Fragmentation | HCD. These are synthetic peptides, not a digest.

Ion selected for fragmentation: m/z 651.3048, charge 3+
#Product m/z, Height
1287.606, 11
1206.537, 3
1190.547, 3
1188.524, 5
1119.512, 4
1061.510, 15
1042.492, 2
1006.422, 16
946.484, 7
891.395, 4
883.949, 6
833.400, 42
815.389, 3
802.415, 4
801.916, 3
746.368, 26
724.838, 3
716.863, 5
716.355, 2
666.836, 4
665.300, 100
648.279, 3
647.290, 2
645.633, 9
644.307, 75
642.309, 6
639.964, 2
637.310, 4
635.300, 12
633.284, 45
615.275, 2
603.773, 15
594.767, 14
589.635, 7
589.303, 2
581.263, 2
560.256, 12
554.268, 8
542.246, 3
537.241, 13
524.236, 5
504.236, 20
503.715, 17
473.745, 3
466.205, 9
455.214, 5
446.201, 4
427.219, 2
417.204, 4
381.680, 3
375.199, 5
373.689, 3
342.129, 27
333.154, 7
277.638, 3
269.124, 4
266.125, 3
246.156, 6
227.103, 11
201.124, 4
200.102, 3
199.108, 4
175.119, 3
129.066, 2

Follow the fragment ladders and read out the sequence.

The precursor's neutral mass is 1950.893 Da, given m/z 651.3048 and charge 3+.

y series, read from the C-terminus, beginning at water plus a proton (19.018):
y1 175.119: +156.101 = R
y2 246.156: +71.037 = A
y3 375.199: +129.043 = E
y5 633.284: +258.085 = possibly E + E
y6 746.368: +113.084 = L/I
y7 833.400: +87.032 = S
y8 946.484: +113.084 = L/I
y9 1061.510: +115.026 = D
y10 1190.547: +129.037 = E
y11 1287.606: +97.059 = P
The whole peptide (MH+) lies 664.29 above the last y ion, matching residues left unassigned

The b series is read from the N-terminus and starts from a proton (1.007):
b2 266.125: +265.118 = possibly H + Q (order not shown)
b4 466.205: +200.080 = possibly A + E (order not shown)
b5 537.241: +71.036 = A
b6 665.300: +128.059 = Q
b8 891.395: +226.095 = possibly E + P (order not shown)
b9 1006.422: +115.027 = D
b10 1119.512: +113.090 = L/I
b11 1206.537: +87.025 = S

Putting the steps together: <gap 265.118><gap 200.080>AQPEDLSL<gap 258.085>EAR. This is not a full sequence. L stands for leucine or isoleucine, which have the same mass.

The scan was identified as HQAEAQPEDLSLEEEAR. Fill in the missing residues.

- HQ: calculated 265.117, observed 265.118
- AE: calculated 200.080, observed 200.080
- EE: calculated 258.085, observed 258.085
Peptide mass: 1950.892 Da (calculated).

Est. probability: 99%
Ions assigned:
- y1, 175.119
- int. PE-CO, 199.108
- int. QA, 200.102
- int. LS, 201.124
- int. PE, 227.103
- y2, 246.156
- b2, 266.125
- b5^2+, 269.124
- b6^2+, 333.154
- int. PED, 342.129
- y6^2+, 373.689
- y3, 375.199
- b7^2+, 381.680
- y7^2+, 417.204
- b8^2+, 446.201
- int. PEDL, 455.214
- b4, 466.205
- y8^2+, 473.745
- b9^2+, 503.715
- b5, 537.241
- int. PEDLS, 542.246
- b10^2+, 560.256
- b11-H2O^2+, 594.767
- b11^2+, 603.773
- y5-H2O, 615.275
- y5, 633.284
- y11-H2O^2+, 635.300
- y11^2+, 644.307
- prec-NH3^3+, 645.633
- b6-H2O, 647.290
- b6-NH3, 648.279
- b6, 665.300
- b13^2+, 724.838
- y6, 746.368
- y7-H2O, 815.389
- y7, 833.400
- b8, 891.395
- y8, 946.484
- b9, 1006.422
- y9, 1061.510
- b10, 1119.512
- b11-H2O, 1188.524
- y10, 1190.547
- b11, 1206.537
- y11, 1287.606